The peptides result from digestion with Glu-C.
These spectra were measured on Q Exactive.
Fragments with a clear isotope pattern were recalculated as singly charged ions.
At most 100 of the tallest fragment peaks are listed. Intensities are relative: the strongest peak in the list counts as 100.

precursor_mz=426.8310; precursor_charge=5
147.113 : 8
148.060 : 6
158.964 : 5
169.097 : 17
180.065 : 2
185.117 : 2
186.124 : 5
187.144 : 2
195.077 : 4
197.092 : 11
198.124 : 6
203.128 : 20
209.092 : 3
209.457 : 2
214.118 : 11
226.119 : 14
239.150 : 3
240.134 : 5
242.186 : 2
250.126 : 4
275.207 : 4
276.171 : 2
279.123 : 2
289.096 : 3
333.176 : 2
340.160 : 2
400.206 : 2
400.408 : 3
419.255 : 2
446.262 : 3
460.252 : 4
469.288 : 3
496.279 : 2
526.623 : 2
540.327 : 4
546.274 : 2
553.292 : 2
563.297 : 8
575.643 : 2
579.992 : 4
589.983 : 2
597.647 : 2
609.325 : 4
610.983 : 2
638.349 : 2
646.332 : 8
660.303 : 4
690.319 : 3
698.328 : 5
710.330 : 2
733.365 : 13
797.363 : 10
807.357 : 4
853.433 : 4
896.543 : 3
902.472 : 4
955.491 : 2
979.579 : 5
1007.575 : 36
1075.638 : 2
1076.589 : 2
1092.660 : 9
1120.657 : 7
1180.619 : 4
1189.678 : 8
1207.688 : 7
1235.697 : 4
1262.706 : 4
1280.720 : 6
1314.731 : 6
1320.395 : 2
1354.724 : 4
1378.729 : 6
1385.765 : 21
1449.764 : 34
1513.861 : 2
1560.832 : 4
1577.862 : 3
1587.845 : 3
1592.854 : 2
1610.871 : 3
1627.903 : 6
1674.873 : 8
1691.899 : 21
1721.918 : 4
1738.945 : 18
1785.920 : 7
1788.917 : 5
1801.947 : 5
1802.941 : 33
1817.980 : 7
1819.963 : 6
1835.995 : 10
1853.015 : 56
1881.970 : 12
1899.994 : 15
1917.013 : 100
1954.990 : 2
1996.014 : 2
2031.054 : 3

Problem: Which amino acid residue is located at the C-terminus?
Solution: That is lysine (K).

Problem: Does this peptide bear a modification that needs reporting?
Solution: Yes, the peptide carries oxidation on M14 and carbamidomethylation on C15.

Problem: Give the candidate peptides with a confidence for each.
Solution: {"VNPQNKAARLQISM(+15.99)C(+57.02)QKK": 0.99}

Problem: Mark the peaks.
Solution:
y1+: 147.113
y2+: 275.207
y4+: 563.297
y5+: 710.330
y6+: 797.363
y11+: 1378.729
y11+++: 460.252
y12+: 1449.764
y13+: 1577.862
y13+++: 526.623
y14+: 1691.899
y15+: 1819.963
y16+: 1917.013
y17+: 2031.054
b2+: 214.118
y4-NH3+: 546.274
y5-CH4SO+: 646.332
y6-CH4SO+: 733.365
y11-CH4SO+: 1314.731
y12-CH4SO+: 1385.765
y13-CH4SO+: 1513.861
y13-NH3+: 1560.832
y14-CH4SO+: 1627.903
y14-NH3+: 1674.873
y15-H2O+: 1801.947
y15-NH3+: 1802.941
y16-CH4SO+: 1853.015
y16-NH3+: 1899.994
b2-NH3+: 197.092
a2+: 186.124
internal NPQ: 340.160
internal ARLQ: 469.288

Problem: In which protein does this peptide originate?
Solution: Peptidyl-prolyl cis-trans isomerase FKBP5 (FKBP5, Q13451), residues 380 to 397.

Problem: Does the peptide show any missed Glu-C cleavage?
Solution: Missed sites: 0.